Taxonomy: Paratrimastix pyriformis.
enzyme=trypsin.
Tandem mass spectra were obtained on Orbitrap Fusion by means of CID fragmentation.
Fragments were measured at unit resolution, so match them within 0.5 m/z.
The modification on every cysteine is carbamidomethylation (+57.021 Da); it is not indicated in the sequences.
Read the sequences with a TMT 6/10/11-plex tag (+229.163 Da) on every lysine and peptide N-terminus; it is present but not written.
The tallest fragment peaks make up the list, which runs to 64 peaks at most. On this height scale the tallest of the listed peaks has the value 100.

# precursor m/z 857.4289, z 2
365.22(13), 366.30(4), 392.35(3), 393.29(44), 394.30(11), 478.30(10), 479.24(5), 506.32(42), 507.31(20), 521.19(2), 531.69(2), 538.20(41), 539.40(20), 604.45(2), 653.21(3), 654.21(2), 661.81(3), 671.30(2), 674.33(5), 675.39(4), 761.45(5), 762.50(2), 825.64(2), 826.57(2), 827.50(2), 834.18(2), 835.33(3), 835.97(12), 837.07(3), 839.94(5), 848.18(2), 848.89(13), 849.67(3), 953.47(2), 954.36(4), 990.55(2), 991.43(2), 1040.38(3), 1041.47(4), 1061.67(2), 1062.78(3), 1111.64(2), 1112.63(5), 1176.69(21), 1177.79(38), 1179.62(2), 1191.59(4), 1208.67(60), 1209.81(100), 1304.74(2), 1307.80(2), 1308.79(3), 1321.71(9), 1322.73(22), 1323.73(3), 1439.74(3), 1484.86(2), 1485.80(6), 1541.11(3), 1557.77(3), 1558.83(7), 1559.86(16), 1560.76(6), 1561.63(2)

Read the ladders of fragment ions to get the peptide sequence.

From precursor m/z 857.4289 and charge 2+, the neutral mass comes to 1712.843 Da.

We read the y series from the C-terminus, starting from water plus a proton (19.018):
y ion 538.20: +519.18 = unidentified residues
y ion 653.21: +115.01 = D
y ion 953.47: +300.26 = a gap, perhaps H + Y, or N + W
y ion 1040.38: +86.91 = S
y ion 1111.64: +71.26 = A
y ion 1208.67: +97.03 = P
y ion 1321.71: +113.04 = L/I
MH+ exceeds the last y ion by 392.14, corresponding to Y with the terminal +229.16

b-ion ladder, read starting at the N-terminus, from a single proton (1.007):
b1 393.29: +392.28 = Y with the terminal +229.16
b2 506.32: +113.03 = L/I
b4 674.33: +168.01 = a gap, perhaps A + P
b5 761.45: +87.12 = S
b7 990.55: +229.10 = a gap, perhaps D + N, or Q + T
b8 1061.67: +71.12 = A
b9 1176.69: +115.02 = D
b10 1307.80: +131.11 = M
Step from the last b ion to MH+ less water: 388.04 = unidentified residues

The steps fix YLPAS[229.10 Da]ADM[388.04 Da], where a mass stands for residues that they leave open. Each L may be isoleucine.

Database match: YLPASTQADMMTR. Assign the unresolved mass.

229.10 Da is TQ, whose residues add up to 229.106.
388.04 Da is MTR, whose residues add up to 388.189.
Whole peptide: calculated 1712.843 Da, measured 1712.843.

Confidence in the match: very strong
Ions assigned: 538.20 (y4), 653.21 (y5), 953.47 (y8), 1040.38 (y9), 1111.64 (y10), 1208.67 (y11), 1321.71 (y12), 393.29 (b1), 506.32 (b2), 674.33 (b4), 761.45 (b5), 990.55 (b7), 1061.67 (b8), 1176.69 (b9), 1307.80 (b10), 835.33 (y7-NH3), 1191.59 (y11-NH3), 365.22 (a1), 478.30 (a2), 394.30 (b1 13C), 654.21 (y5 13C), 762.50 (b5 13C)